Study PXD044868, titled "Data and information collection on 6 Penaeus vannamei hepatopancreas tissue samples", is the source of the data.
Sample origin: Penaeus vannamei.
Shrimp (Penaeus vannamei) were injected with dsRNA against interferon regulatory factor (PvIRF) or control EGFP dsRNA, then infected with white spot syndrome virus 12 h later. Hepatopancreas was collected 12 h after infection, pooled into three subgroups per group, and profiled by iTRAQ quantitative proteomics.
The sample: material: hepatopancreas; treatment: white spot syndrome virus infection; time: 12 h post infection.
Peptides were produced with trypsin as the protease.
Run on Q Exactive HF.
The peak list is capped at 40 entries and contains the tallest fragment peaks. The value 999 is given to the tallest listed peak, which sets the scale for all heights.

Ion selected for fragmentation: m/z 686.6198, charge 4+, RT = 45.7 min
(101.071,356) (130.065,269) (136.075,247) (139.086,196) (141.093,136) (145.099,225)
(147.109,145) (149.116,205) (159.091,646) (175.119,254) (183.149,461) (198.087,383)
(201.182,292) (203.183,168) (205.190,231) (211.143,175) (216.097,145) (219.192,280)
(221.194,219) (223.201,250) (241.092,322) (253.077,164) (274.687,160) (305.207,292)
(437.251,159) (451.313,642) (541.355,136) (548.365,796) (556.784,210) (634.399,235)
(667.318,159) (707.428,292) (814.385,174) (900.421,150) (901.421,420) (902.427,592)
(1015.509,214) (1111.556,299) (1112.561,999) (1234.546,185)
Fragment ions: [(145.099, "a2"), (159.091, "imm W"), (274.687, "y2++"), (451.313, "y1"), (541.355, "y4++"), (548.365, "y2"), (634.399, "y5++"), (1234.546, "b10")]
Best hit: ATNWDRDFVELEWTK[iTRAQ8plex]PK[iTRAQ8plex] (prob. 0.80); something unlisted (prob. 0.20)
Neutral mass: 2742.450 Da